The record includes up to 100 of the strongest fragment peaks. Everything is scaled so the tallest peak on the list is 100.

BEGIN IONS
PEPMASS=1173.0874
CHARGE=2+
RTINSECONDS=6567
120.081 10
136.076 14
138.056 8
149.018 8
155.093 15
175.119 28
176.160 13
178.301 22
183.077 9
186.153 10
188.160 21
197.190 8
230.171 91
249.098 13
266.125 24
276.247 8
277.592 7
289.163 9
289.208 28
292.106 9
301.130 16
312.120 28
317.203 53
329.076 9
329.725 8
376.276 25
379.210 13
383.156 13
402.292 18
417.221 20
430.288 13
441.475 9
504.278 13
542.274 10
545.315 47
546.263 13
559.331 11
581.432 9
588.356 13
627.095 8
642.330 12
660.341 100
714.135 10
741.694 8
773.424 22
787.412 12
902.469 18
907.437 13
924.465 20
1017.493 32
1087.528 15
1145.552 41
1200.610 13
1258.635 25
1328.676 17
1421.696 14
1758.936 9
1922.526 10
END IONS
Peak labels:
y_1 +R: 175.119
y_2 +N: 289.163
y_3 +Q: 417.221
y_4 +E: 546.263
y_6 +QL: 787.412
y_7 +H: 924.465
y_8 +Y: 1087.528
y_9 +L: 1200.610
y_10 +Q: 1328.676
b_1 +[+229.1629]-S: 317.203
b_2 +I: 430.288
b_3 +D: 545.315
b_4 +D: 660.341
b_5 +L: 773.424
b_6 +E: 902.469
b_7 +D: 1017.493
b_8 +Q: 1145.552
b_9 +L: 1258.635
b_10 +Y: 1421.696
y_7-NH3: 907.437
b_4-H2O: 642.330
a_1: 289.208
a_2: 402.292
internal HQ: 266.125
internal YH: 301.130
internal HQL: 379.210
internal QLYH: 542.274
immonium Y: 136.076
whole tag: 230.171
Call: [+229.1629]-SIDDLEDQLYHQLEQNR [99%]
Modifications: a TMT 6/10/11-plex tag on the N-terminus | Molecular formula: C97[13C]4H158N27[15N]O36 | Calculated mass: 2344.1498 Da | Error: +4.4 ppm | Share of listed intensity explained: 69% | Cleavages seen: 15 of 16 | Organism: Mus musculus | Precursor neutral mass: 2344.160 Da

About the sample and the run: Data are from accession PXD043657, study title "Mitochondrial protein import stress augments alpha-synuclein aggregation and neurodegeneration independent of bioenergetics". The origin of the sample is Mus musculus. The sample: material: spinal cord, Triton X-100 insoluble fraction; extract: 0.5% Triton X-100 insoluble fraction. Cleavage enzyme: trypsin. The peptides were measured on Orbitrap Fusion Lumos.